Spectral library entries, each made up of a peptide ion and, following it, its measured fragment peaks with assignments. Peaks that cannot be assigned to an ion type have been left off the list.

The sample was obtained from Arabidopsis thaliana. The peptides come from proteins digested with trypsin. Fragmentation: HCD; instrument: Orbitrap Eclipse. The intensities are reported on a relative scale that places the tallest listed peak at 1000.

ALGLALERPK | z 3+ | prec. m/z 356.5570
Masse 86.096 Int. 1000 <imm. L/I>
Masse 157.133 Int. 622 <a(2)>
Masse 713.427 Int. 433 <y(6)>
Masse 642.390 Int. 250 <y(5)>
Masse 529.308 Int. 242 <y(4)>
Masse 185.128 Int. 119 <b(2)>
Masse 84.081 Int. 108 <imm. K-NH3>
Masse 242.150 Int. 107 <b(3)>
Masse 470.271 Int. 67 <ALER internal>
Masse 400.266 Int. 65 <y(3)>
Masse 244.165 Int. 59 <y(2)>
Masse 321.700 Int. 48 <y(5)(2+)>
Masse 696.401 Int. 42 <y(6)-NH3>
Estimated probability: 99%

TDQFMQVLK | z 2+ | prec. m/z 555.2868
Masse 120.082 Int. 1000 <imm. F>
Masse 765.442 Int. 612 <y(6)>
Masse 101.072 Int. 503 <imm. Q>
Masse 86.097 Int. 497 <imm. L/I>
Masse 618.372 Int. 400 <y(5)>
Masse 147.115 Int. 389 <y(1)>
Masse 217.084 Int. 377 <b(2)>
Masse 189.089 Int. 355 <a(2)>
Masse 893.505 Int. 329 <y(7)>
Masse 260.200 Int. 314 <y(2)>
Masse 876.482 Int. 290 <y(7)-NH3>
Masse 84.045 Int. 235 <imm. Q-NH3>
Masse 185.167 Int. 186 <VL-CO internal>
Masse 129.103 Int. 177 <y(1)-H2O>
Masse 407.179 Int. 172 <QFM internal>
Masse 359.270 Int. 168 <y(3)>
Masse 345.145 Int. 156 <b(3)>
Masse 487.329 Int. 154 <y(4)>
Masse 130.088 Int. 145 <y(1)-NH3>
Masse 506.247 Int. 116 <FMQV internal>
Masse 244.095 Int. 112 <DQ internal>
Masse 104.053 Int. 108 <imm. M>
Masse 84.081 Int. 102 <imm. K-NH3>
Masse 1008.522 Int. 98 <y(8)>
Masse 470.302 Int. 91 <y(4)-NH3>
Masse 213.160 Int. 76 <VL internal>
Masse 260.108 Int. 74 <MQ internal>
Masse 391.166 Int. 64 <DQF internal>
Estimated probability: 99%